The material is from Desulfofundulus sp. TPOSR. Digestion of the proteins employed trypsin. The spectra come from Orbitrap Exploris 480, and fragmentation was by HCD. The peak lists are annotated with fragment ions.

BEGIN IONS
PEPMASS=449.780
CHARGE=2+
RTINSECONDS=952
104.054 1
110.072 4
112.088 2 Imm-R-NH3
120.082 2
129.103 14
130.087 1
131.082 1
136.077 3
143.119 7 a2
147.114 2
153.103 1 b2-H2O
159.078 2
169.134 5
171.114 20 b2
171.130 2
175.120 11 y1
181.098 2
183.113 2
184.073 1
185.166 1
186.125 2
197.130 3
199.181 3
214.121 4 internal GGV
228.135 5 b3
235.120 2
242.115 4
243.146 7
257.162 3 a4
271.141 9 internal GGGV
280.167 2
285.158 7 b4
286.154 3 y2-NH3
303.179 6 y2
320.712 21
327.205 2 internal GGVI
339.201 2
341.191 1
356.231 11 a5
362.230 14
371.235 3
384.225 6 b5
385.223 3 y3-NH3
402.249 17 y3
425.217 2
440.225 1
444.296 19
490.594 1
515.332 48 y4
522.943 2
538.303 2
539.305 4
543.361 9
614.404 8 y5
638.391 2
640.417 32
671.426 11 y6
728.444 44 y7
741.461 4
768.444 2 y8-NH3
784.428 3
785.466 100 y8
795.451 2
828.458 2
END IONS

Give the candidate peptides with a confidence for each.
1. LGGGVIVQR: 99%

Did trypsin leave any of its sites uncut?
The peptide contains none.

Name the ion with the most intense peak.
For m/z 785.466, the assignment is y8: the last 8 residues (GGGVIVQR), charge 1+.

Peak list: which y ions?
y1, y2, y3, y4, y5, y6, y7 and y8.

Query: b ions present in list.
b2, b3, b4 and b5.